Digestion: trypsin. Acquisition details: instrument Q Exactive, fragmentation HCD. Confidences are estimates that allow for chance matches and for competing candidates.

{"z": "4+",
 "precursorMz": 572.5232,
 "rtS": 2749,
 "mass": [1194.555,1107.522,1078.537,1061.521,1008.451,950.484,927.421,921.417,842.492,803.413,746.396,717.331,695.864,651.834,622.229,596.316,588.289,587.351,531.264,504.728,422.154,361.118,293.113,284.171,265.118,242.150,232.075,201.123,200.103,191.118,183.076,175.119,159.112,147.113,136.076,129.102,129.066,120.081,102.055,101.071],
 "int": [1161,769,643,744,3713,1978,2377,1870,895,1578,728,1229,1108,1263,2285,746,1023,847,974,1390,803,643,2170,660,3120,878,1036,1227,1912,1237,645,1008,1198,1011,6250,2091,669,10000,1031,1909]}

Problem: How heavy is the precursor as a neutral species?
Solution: Subtract 1.00728 from the m/z and multiply the result by 4: 2286.064 Da.

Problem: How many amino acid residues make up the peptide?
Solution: 20 amino acid residues.

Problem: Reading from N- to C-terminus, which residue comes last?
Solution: Lysine (K).

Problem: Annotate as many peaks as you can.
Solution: 101.071 = immonium Q, 102.055 = immonium E, 120.081 = immonium F, 129.102 = y1-H2O, 147.113 = y1, 232.075 = b2, 284.171 = y2, 361.118 = b3, 531.264 = y9-NH3^2, 596.316 = y10^2, 622.229 = b6, 651.834 = y11-NH3^2, 695.864 = y12^2, 746.396 = y6, 803.413 = y7, 950.484 = y8, 1061.521 = y9-NH3, 1078.537 = y9

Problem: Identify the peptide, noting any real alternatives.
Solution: AC(cam)EFGGFQAQIQFGPHVEHK, 0.99

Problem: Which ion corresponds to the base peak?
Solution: The peak at m/z 120.081 is assigned to immonium F, which represents the immonium ion of phenylalanine.